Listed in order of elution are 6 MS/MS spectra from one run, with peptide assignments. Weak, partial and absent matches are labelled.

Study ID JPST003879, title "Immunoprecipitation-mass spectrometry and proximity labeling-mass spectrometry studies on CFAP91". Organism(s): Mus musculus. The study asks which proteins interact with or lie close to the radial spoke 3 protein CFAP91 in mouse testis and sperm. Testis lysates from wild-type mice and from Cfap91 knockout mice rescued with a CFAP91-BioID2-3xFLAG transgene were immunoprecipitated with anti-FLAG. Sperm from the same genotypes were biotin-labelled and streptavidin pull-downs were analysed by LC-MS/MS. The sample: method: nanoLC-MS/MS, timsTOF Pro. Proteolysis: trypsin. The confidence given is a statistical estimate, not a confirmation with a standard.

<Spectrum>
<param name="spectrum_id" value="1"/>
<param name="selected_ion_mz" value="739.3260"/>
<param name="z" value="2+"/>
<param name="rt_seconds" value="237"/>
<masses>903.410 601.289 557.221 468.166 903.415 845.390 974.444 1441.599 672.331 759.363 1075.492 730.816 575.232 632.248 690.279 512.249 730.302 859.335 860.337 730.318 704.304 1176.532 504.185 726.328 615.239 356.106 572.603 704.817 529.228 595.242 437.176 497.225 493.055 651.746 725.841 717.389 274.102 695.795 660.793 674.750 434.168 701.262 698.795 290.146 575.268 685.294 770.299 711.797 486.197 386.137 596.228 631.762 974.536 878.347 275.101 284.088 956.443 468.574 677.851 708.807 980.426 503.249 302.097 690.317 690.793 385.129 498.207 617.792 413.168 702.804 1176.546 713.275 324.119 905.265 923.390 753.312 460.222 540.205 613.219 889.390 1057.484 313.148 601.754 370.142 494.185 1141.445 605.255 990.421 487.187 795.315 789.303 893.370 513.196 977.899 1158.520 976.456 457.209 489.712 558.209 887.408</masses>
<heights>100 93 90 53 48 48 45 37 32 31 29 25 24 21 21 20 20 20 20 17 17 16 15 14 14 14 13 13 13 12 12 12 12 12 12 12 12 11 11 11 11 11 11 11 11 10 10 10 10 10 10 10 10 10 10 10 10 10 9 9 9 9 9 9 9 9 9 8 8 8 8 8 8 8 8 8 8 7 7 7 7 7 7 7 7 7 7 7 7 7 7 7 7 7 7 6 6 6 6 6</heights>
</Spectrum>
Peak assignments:
- y2, 290.146
- y5, 601.289
- y6, 672.331
- y7, 759.363
- y9, 903.415
- y10, 974.444
- y11, 1075.492
- y12, 1176.546
- b2, 302.097
- b4, 504.185
- b5, 575.232
- b6, 632.248
- y10-H2O, 956.443
- y11-H2O, 1057.484
- y12-H2O, 1158.520
- b2-H2O, 284.088
- b3-H2O, 385.129
- b5-H2O, 557.221
- b7-H2O, 701.262
- b9-H2O, 859.335
- a2, 274.102
- precursor-H2O^2+, 730.318
- precursor-NH3^2+, 730.816
- b9-H2O isotope, 860.337
Top candidate: (+57.02)-DETTAGSSAPVDDR 45% / DE(+57.02)TTAGSSAPVDDR 15% / D(+57.02)ETTAGSSAPVDDR 15%
Localization is not certain.

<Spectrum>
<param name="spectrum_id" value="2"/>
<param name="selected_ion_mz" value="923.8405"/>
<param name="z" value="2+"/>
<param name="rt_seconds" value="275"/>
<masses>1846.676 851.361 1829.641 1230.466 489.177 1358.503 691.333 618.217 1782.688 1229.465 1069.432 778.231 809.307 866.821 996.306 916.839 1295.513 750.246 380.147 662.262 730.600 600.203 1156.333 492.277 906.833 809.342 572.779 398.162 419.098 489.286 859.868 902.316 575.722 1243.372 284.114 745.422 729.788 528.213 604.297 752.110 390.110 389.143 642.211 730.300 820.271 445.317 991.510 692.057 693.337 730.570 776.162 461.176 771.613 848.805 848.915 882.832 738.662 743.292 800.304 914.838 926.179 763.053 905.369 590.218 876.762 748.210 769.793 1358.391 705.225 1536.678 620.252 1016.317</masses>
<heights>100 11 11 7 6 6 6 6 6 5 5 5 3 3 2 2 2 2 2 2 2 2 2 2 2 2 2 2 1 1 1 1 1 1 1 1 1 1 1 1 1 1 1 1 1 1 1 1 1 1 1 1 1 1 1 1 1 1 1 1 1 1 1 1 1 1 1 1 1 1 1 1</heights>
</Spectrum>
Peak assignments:
- y4, 489.286
- y5, 604.297
- y6, 691.333
- y7, 851.361
- y9, 1069.432
- y10, 1229.465
- y11, 1358.503
- y13^2+, 809.307
- y14^2+, 866.821
- b3, 390.110
- b4, 489.177
- b5, 618.217
- b6, 778.231
- b8, 996.306
- b9, 1156.333
- b10, 1243.372
- b11, 1358.391
- y8-NH3, 905.369
- y13-H2O^2+, 800.304
- b5-H2O, 600.203
- a4, 461.176
- a5, 590.218
- a6, 750.246
- precursor-H2O^2+, 914.838
- precursor, 1846.676
- int C(+57.02)VE, 389.143
- y10 isotope, 1230.466
Top candidate: (+57.02)-GDC(+57.02)VEC(+57.02)M(+15.99)AC(+57.02)SDNTVR 85%

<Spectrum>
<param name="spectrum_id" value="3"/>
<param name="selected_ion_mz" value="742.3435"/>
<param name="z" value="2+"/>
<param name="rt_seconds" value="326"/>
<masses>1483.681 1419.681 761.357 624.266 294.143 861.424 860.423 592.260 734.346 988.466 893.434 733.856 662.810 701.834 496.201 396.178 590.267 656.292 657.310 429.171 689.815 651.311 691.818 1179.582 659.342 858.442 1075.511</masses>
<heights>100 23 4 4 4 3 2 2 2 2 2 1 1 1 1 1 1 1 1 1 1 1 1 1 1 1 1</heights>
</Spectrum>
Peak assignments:
- y2, 294.143
- y4, 496.201
- y5, 624.266
- y8, 893.434
- b6, 761.357
- b7, 860.423
- b8, 988.466
- b9, 1075.511
- precursor, 1483.681
Top candidate: (+57.02)-RFDDAVVQSDM(+15.99)K 30%

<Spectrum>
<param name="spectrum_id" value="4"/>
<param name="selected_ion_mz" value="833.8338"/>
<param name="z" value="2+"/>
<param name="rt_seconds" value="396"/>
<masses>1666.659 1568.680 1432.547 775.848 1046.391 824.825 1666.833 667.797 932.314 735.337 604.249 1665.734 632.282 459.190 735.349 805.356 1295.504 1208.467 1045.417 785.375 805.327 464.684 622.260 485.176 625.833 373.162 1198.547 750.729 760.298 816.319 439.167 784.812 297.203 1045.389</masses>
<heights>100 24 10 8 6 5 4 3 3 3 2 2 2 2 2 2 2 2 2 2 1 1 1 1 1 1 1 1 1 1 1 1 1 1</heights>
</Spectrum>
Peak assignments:
- y8, 932.314
- y9, 1045.417
- y10, 1208.467
- y11, 1295.504
- y12, 1432.547
- y13^2+, 760.298
- b4, 459.190
- b5, 622.260
- b6, 735.349
- y6-H3PO4, 632.282
- y12-H3PO4^2+, 667.797
- b5-H2O, 604.249
- precursor-H2O^2+, 824.825
- precursor, 1666.659
Top candidate: FSHSYLSDS(+79.97)DTEAK 60% / FSHSYLS(+79.97)DSDTEAK 25% / FSHSYLSDSDT(+79.97)EAK 15%
Localization is not certain.

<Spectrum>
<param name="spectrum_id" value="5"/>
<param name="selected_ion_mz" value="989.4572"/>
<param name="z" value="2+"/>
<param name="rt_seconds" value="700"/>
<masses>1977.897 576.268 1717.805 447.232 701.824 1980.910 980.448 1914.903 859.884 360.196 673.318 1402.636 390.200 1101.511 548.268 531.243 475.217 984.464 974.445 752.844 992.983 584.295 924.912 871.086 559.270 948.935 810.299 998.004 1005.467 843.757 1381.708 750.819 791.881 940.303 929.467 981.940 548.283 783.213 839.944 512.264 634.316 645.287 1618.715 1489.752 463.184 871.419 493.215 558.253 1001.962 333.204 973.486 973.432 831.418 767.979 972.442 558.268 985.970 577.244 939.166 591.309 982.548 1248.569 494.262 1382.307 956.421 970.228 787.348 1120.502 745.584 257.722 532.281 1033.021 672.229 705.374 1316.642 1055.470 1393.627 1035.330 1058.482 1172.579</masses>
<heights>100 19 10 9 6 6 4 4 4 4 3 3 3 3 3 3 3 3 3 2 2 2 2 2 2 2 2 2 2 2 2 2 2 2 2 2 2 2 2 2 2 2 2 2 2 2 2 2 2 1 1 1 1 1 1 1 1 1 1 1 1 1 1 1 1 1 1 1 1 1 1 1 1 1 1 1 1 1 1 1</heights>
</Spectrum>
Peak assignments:
- y4, 390.200
- y5, 447.232
- y9, 973.432
- y10, 1101.511
- y11, 1248.569
- y13, 1402.636
- y13^2+, 701.824
- y15, 1618.715
- y16, 1717.805
- b3, 360.196
- b4, 475.217
- b5, 576.268
- b6, 673.318
- b9, 1005.467
- y9-NH3, 956.421
- b5-H2O, 558.253
- a5, 548.268
- precursor-H2O^2+, 980.448
- precursor, 1977.897
Top candidate: M(+15.99)IVDTPGFQNPEWGGSAR 99%

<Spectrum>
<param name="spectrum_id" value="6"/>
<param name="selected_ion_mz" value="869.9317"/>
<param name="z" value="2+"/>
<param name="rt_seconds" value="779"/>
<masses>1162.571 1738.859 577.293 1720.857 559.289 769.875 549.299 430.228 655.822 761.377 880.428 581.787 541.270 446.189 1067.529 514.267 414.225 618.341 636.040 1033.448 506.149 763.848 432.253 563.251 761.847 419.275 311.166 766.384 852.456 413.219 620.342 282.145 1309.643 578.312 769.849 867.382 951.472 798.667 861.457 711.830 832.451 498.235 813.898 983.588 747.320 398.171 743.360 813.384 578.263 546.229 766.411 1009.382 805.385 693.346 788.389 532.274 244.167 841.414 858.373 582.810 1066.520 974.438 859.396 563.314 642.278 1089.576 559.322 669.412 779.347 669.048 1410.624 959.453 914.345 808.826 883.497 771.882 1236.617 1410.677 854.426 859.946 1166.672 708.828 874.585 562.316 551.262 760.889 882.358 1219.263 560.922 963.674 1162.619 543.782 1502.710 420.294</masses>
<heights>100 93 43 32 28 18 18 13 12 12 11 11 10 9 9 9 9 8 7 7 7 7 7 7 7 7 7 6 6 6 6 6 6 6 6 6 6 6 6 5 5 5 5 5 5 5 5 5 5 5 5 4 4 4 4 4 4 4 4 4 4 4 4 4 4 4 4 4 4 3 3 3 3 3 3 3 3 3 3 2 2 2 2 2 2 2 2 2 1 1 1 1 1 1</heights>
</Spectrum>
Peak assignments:
- y5, 618.341
- y7, 880.428
- y8, 951.472
- y10, 1162.571
- y10^2+, 581.787
- y11, 1309.643
- y12, 1410.677
- y13^2+, 769.875
- y14^2+, 813.384
- b4, 430.228
- b5, 577.293
- b7, 788.389
- b9, 974.438
- b3-H2O, 311.166
- b5-H2O, 559.289
- b8-H2O, 841.414
- a5, 549.299
- precursor, 1738.859
Top candidate: LSQTFPNADFAE(+57.02)ITK 65%